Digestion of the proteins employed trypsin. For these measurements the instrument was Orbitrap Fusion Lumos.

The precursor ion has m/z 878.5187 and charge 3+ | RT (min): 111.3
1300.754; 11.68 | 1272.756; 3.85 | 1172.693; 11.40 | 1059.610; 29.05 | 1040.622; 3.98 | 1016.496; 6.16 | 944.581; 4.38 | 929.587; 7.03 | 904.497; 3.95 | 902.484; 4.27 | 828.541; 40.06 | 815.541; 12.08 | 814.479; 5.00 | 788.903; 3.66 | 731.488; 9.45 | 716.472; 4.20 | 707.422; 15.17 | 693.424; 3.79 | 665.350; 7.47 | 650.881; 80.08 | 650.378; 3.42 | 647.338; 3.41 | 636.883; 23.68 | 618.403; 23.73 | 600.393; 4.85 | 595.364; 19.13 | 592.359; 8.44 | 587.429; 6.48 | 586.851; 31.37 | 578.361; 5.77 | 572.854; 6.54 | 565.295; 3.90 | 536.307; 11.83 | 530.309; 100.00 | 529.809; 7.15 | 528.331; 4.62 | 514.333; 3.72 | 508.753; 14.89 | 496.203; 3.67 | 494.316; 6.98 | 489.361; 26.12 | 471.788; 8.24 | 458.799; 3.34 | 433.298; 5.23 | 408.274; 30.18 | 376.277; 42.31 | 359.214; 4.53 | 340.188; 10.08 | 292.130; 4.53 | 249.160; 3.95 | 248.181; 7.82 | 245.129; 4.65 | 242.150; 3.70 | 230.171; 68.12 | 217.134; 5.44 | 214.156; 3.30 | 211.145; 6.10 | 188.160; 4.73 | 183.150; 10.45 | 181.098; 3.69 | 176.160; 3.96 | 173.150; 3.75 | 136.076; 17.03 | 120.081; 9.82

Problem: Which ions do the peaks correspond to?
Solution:
- y1 +K(tmt), 376.277
- y2 +L, 489.361
- y3 +E, 618.403
- y4 +L, 731.488
- y5 +P, 828.541
- y6 +T, 929.587
- b1 +(tmt)-K(tmt), 587.429
- b3 +LD, 815.541
- b3^2+, 408.274
- b4 +E, 944.581
- b5 +D, 1059.610
- b5^2+, 530.309
- b6 +L, 1172.693
- b6^2+, 586.851
- b7 +Q, 1300.754
- b7^2+, 650.881
- b8^2+ +L, 707.422
- y3-H2O, 600.393
- y7-NH3, 1040.622
- a7, 1272.756
- internal PL-CO, 183.150
- internal PL, 211.145
- internal LQ-CO, 214.156
- internal LQ, 242.150
- internal YQ, 292.130
- internal PLE, 340.188
- Y immonium, 136.076
- intact tag, 230.171

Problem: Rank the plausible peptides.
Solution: (tmt)-K(tmt)LDEDLQLYQTPLELK(tmt) (firm, 99%)

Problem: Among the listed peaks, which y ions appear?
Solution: y1, y2, y3, y4, y5 and y6.

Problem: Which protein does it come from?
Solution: Nuclear pore complex protein Nup98-Nup96 (Nup98, Q6PFD9), residues 1206 to 1221.

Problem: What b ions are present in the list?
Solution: b1, b3, b4, b5, b6, b7 and b8.